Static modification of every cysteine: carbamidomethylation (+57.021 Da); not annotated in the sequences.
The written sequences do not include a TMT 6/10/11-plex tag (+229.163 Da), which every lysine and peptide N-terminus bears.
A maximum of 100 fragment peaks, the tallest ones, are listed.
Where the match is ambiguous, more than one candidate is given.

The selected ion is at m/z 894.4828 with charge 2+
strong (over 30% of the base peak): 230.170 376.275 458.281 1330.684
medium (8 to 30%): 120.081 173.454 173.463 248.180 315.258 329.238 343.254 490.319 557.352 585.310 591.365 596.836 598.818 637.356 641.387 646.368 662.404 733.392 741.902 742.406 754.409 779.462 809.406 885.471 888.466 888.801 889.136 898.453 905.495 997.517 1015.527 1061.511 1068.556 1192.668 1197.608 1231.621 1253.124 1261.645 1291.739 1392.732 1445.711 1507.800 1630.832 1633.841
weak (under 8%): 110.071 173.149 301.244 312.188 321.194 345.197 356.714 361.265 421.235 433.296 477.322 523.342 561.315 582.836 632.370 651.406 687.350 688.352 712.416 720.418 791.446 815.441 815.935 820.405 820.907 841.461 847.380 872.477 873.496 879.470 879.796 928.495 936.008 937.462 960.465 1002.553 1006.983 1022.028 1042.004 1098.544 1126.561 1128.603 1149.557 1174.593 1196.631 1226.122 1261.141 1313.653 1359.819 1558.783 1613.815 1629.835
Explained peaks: 376.275: y(1); 433.296: y(2); 490.319: y(3); 591.365: y(4); 662.404: y(5); 791.446: y(6); 905.495: y(7); 1068.556: y(8); 1231.621: y(9); 1330.684: y(10); 1445.711: y(11); 343.254: b(1); 458.281: b(2); 557.352: b(3); 720.418: b(4); 997.517: b(6); 1126.561: b(7); 1197.608: b(8); 888.466: y(7)-17; 1313.653: y(10)-17; 315.258: a(1); 885.471: p-18(2+); 230.170: tag ion
Sequence: IN[Deamidated]VYYNEATGGK - almost certain
Mods: deamidation on N2; Theoretical neutral mass: 1786.9507 Da; Error: +0.2 ppm; Backbone bonds with an ion: 11 of 11; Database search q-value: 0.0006; Source protein: Tubulin beta-4B chain (TUBB4B, P68371); Taxon: Homo sapiens; Neutral mass: 1786.951 Da; Order not shown by the fragments: none

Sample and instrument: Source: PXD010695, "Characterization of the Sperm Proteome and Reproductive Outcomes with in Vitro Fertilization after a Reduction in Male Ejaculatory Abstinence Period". Sampled organism(s): Homo sapiens. Conditions of this sample: material: sperm from semen; clinical group: normal. Enzyme used for proteolysis: trypsin. Instrument: Orbitrap Fusion (fragmentation by HCD).